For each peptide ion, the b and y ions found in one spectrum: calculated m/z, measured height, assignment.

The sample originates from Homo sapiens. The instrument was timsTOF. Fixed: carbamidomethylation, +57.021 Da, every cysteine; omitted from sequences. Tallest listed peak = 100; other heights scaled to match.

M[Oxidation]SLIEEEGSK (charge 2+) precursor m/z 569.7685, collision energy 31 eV
291.166 57 y3+
348.159 63 b3+
420.209 42 y4+
549.251 40 y5+
678.294 70 y6+
719.328 84 b6+
791.378 29 y7+
904.462 79 y8+
991.494 100 y9+
992.424 50 b9+

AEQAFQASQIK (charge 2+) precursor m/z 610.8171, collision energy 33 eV
329.146 73 b3+
388.255 61 y3+
400.183 96 b4+
475.287 85 y4+
546.325 50 y5+
674.383 48 y6+
821.452 83 y7+
833.379 45 b8+
892.489 100 y8+
1020.547 27 y9+
1149.590 83 y10+

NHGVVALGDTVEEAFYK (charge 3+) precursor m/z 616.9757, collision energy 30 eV
309.131 57 b3+
408.199 50 b4+
457.245 67 y3+
507.267 26 b5+
528.282 45 y4+
578.305 72 b6+
657.324 100 y5+
691.389 94 b7+
748.410 41 b8+
786.367 87 y6+
863.437 28 b9+
885.435 16 y7+
986.483 80 y8+
1101.510 34 y9+
1158.531 96 y10+

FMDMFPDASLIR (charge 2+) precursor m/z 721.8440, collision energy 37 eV
279.116 24 b2+
288.203 15 y2+
394.143 47 b3+
488.319 9 y4+
525.184 20 b4+
559.356 27 y5+
672.252 12 b5+
674.383 21 y6+
771.436 100 y7+
918.504 39 y8+
1049.545 16 y9+
1164.572 12 y10+
1268.569 5 b11+
1295.612 21 y11+

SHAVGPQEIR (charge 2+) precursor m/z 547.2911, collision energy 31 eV
225.098 47 b2+
288.203 48 y2+
296.135 55 b3+
395.204 7 b4+
452.225 62 b5+
545.304 53 y4+
642.357 82 y5+
699.378 62 y6+
798.447 100 y7+
806.379 32 b8+
869.484 94 y8+
919.463 58 b9+

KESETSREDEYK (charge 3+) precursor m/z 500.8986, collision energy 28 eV
258.145 58 b2+
310.176 98 y2+
439.219 65 y3+
474.219 88 b4+
474.225 57 b8++
514.238 90 y8++
531.739 96 b9++
596.260 99 b10++
622.276 66 y10++
677.792 93 b11++
683.288 66 y5+
686.797 86 y11++
818.400 100 b7+
926.421 40 y7+
1027.469 48 y8+
1062.470 24 b9+